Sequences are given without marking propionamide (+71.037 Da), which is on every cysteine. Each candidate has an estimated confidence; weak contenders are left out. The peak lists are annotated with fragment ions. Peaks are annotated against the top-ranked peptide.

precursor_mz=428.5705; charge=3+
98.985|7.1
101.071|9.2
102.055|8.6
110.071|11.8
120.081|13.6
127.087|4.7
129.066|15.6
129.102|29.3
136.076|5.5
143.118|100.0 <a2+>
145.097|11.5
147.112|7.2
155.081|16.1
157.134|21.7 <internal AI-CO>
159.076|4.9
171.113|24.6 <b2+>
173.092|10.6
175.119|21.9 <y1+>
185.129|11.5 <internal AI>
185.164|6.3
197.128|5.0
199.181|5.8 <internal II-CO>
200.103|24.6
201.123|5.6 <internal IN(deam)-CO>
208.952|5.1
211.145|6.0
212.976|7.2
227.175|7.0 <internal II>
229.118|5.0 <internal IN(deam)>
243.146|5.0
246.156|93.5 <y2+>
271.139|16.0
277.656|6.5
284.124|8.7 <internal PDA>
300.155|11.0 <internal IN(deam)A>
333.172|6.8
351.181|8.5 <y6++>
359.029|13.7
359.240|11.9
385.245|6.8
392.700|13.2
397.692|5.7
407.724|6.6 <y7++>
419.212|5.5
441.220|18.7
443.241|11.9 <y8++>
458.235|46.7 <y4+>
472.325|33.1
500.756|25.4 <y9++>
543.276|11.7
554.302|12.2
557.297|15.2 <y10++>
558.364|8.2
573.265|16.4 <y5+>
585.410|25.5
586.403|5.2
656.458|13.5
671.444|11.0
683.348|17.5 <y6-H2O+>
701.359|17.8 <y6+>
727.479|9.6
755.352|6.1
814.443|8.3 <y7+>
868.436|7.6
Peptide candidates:
- GIIN(deam)AIKDPDAR (prob. 99%)
Modifications: deamidation on N4; Mass error: +1.2 ppm; Share of listed intensity explained: 51%; Bond coverage: 9 of 11; From protein: NADH dehydrogenase [ubiquinone] 1 alpha subcomplex subunit 9, mitochondrial (NDUFA9, P34943); Organism: Bos taurus; Measured neutral mass: 1282.690 Da

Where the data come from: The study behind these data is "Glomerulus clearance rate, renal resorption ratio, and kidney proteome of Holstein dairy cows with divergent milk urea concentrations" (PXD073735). The material is from Bos taurus. Recorded for this sample: strain: German Holstein; material: kidney cortex and medulla; medium: total mixed ration, 15% crude protein. The digest was prepared with trypsin. The experiment used Q Exactive HF as its mass spectrometer.